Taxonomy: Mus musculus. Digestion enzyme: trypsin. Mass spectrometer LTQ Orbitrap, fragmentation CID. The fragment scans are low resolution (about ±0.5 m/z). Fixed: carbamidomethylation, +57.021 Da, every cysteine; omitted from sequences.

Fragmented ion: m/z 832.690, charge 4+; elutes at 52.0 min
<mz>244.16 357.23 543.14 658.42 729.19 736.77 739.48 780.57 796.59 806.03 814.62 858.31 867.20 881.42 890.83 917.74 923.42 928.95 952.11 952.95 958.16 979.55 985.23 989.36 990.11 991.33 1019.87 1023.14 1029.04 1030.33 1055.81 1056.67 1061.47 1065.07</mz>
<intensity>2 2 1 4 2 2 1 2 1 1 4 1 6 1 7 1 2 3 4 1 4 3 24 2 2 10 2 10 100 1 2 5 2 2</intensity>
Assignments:
* 244.16 = y2+
* 658.42 = y6+
* 729.19 = y7+
* 867.20 = b24+++
* 991.33 = b28+++
* 1029.04 = b29+++
* 985.23 = b28-H2O+++
Best match: RGPPVATTPPLPPHLSAEET(+79.97)PLFLADSVIPK
Probability correct: 0.45
Competing matches: RGPPVATTPPLPPHLS(+79.97)AEETPLFLADSVIPK (0.30); RGPPVATT(+79.97)PPLPPHLSAEETPLFLADSVIPK (0.10)
The peaks do not settle the modification site.
Protein: Metabotropic glutamate receptor 1 (Grm1, P97772)
Position in protein: 981-1011
Measured neutral mass: 3326.731 Da